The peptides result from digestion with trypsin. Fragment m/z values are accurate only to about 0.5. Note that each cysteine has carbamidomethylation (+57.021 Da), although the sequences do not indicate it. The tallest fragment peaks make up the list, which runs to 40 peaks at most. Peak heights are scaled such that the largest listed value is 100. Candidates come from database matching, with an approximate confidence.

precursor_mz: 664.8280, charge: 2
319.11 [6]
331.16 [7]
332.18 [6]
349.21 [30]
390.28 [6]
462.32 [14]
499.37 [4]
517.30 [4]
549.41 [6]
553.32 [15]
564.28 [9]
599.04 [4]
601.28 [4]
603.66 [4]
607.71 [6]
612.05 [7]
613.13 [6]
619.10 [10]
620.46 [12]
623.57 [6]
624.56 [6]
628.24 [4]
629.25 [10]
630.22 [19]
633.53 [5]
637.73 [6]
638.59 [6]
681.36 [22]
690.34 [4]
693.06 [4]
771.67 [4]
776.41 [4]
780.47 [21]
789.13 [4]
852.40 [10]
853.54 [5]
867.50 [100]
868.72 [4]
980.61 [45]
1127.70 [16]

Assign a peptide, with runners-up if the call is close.
NSFISVQYAGDK
Assignment confidence: high, 99%
Other contenders: none

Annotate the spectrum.
319.11 -> y(3) | 390.28 -> y(4) | 553.32 -> y(5) | 681.36 -> y(6) | 780.47 -> y(7) | 867.50 -> y(8) | 980.61 -> y(9) | 1127.70 -> y(10) | 564.28 -> y(10)²⁺ | 349.21 -> b(3) | 462.32 -> b(4) | 549.41 -> b(5) | 776.41 -> b(7) | 331.16 -> b(3)-H2O | 620.46 -> a(6)

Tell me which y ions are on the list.
y3, y4, y5, y6, y7, y8, y9 and y10.

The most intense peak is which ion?
It is y(8) at m/z 867.50: the last 8 residues (SVQYAGDK), charge 1+.

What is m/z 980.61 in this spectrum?
Assignment for m/z 980.61: y(9), i.e. the last 9 residues (ISVQYAGDK), charge 1+.